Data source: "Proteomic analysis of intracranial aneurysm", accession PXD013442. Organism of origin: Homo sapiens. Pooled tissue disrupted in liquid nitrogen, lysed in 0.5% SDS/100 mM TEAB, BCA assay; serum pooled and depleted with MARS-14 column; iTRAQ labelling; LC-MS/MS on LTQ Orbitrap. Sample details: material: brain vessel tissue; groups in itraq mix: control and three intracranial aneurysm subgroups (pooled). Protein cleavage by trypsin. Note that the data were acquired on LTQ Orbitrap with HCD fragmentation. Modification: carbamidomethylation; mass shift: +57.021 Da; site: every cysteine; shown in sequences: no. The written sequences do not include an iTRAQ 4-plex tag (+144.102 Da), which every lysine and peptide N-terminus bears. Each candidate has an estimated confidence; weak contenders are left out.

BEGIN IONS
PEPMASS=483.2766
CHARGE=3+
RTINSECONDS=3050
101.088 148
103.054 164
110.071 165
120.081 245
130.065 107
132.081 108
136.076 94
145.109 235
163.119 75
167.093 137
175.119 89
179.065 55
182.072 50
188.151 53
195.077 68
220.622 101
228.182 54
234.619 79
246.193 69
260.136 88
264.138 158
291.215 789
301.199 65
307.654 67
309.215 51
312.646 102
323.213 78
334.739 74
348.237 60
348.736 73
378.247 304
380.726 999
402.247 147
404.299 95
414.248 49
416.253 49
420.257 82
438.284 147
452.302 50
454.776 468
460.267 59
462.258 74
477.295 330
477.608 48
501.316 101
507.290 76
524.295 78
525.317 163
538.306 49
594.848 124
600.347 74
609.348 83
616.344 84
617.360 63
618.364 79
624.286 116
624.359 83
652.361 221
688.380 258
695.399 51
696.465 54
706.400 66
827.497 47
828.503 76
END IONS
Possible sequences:
1) DLKDYFSK (99%)
Chemical formula: C59[13C]9H106N13[15N]3O18; Monoisotopic mass: 1446.8084 Da; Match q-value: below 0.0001; Stretches of unproven order: none
Assigned peaks:
- b4++, 380.726
- y1, 291.215
- y2, 378.247
- y4, 688.380
- immonium F, 120.081
- cleaved tag, 145.109
- y3, 525.317
- y7++, 594.848
- LKD internal, 501.316
- immonium Y, 136.076
- b1, 260.136
- b3++, 323.213
- b5++, 462.258
- y6++, 538.306